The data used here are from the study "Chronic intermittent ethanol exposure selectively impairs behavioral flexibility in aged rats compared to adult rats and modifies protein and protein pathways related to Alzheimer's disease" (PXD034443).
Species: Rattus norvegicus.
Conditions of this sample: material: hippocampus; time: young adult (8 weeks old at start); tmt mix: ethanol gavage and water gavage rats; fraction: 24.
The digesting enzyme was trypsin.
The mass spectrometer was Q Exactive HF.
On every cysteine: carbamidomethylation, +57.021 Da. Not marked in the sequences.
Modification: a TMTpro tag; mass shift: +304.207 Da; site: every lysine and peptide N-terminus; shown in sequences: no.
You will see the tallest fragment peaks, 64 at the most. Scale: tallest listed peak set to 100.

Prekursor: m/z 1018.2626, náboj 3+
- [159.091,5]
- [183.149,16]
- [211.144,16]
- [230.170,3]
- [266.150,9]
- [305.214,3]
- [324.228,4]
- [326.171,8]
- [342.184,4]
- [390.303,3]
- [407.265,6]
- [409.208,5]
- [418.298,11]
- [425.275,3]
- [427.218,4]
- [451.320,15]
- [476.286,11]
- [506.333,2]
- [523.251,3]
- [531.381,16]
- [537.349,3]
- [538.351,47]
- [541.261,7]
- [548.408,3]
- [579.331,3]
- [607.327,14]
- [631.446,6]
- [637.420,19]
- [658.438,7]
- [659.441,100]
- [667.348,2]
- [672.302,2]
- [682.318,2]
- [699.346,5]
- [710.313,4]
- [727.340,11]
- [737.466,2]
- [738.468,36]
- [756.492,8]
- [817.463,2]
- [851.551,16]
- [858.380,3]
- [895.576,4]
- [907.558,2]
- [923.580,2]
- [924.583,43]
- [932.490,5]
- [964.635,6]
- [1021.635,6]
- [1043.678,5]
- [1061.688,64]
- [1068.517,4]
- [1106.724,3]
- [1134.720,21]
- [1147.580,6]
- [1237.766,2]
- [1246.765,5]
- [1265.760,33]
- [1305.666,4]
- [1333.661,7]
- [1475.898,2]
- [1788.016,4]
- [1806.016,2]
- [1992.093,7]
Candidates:
  LLQPPAPIMPLDTNWPLLTVSK 0.99
Mods: only the fixed ones | Chemical formula: C131[13C]14H236N28[15N]4O36S | Calculated mass: 3051.7692 Da | Error: -1.1 ppm | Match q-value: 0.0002 | Source protein: Coatomer subunit alpha (Copa, G3V6T1) | Location: 797-818 | Protein's organism: Rattus norvegicus | Residues whose order the peaks leave open: P5-A6, P10-L11, D12-N14
Peaks accounted for:
659.441 b3
1061.688 y7
538.351 y2
924.583 b6
738.468 y4
1265.760 b9
1134.720 b8
637.420 y3
851.551 y5
211.144 internal PI
531.381 b2
183.149 internal PI-CO
451.320 y1
607.327 internal PPAPIM
727.340 internal PLDTNW
418.298 b1
476.286 internal PPAPI
266.150 internal PPA
756.492 b4
326.171 internal PLD
541.261 internal PLDTN
1992.093 b15
1021.635 b7
631.446 a3
964.635 y6
159.091 immonium W
1043.678 y7-H2O
427.218 internal PLDT
324.228 internal PLL
1788.016 y13
342.184 internal PIM
390.303 a1
305.214 intact tag
1106.724 a8
425.275 internal PLLT
907.558 b6-NH3
667.348 internal PIMPLD
1806.016 b14
1237.766 a9
1475.898 b11